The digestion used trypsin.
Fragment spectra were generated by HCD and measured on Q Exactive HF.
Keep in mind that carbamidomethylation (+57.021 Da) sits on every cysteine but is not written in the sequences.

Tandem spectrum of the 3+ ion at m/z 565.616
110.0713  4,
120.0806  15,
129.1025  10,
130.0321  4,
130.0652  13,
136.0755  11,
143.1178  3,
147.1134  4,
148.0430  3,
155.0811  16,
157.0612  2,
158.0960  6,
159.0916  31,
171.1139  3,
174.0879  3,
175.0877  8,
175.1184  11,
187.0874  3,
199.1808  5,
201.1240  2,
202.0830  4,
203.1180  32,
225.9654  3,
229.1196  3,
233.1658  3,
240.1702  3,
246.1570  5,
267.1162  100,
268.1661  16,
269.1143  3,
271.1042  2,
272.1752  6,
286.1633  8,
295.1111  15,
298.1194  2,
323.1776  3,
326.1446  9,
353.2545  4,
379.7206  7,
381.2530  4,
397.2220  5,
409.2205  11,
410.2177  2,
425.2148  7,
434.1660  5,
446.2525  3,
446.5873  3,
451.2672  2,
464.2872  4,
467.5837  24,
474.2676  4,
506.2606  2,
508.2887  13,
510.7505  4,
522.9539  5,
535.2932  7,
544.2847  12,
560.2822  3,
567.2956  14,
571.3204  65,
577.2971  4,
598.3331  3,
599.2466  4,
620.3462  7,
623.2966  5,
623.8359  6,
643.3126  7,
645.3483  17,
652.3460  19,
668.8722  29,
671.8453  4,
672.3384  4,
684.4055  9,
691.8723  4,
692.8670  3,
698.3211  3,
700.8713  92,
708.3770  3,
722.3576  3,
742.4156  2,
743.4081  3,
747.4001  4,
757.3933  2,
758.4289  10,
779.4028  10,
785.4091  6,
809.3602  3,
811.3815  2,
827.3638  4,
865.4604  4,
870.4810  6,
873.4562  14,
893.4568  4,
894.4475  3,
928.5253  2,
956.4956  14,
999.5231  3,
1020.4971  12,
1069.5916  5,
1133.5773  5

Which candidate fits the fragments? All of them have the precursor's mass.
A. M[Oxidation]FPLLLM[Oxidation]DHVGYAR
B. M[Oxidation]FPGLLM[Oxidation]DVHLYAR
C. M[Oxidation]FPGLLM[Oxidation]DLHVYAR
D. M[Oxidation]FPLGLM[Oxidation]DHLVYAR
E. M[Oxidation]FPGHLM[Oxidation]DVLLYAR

Candidate C, M[Oxidation]FPGLLM[Oxidation]DLHVYAR.

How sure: high
Identified fragments: immonium H 110.0713, immonium F 120.0806, immonium Y 136.0755, int. GL-CO 143.1178, int. PG 155.0811, int. GL 171.1139, y1+ 175.1184, int. DL-CO 201.1240, int. DL 229.1196, y2+ 246.1570, a2+ 267.1162, int. PGL 268.1661, b2+ 295.1111, y5++ 323.1776, y6++ 379.7206, int. PGLL 381.2530, y3+ 409.2205, y12+++ 467.5837, y4+ 508.2887, y8++ 510.7505, y9-CH4SO++ 535.2932, parent-CH4SO+++ 544.2847, y9++ 567.2956, y11-CH4SO++ 620.3462, y10++ 623.8359, int. PGLLM[Oxidation]D 643.3126, y5+ 645.3483, y11++ 652.3460, y12-CH4SO++ 668.8722, y12-H2O++ 691.8723, y12++ 700.8713, y6+ 758.4289, y7+ 873.4562, y8-CH4SO+ 956.4956, y8+ 1020.4971, y9+ 1133.5773
Probably mixed in: NSSYFVEWIPNNVK, 3+, precursor 566.28. Ions: y1+ 147.1134, b2+ 202.0830, y4+ 474.2676, y5+ 571.3204, b5+ 599.2466, y6+ 684.4055, b7+ 827.3638, y7+ 870.4810, y8+ 999.5231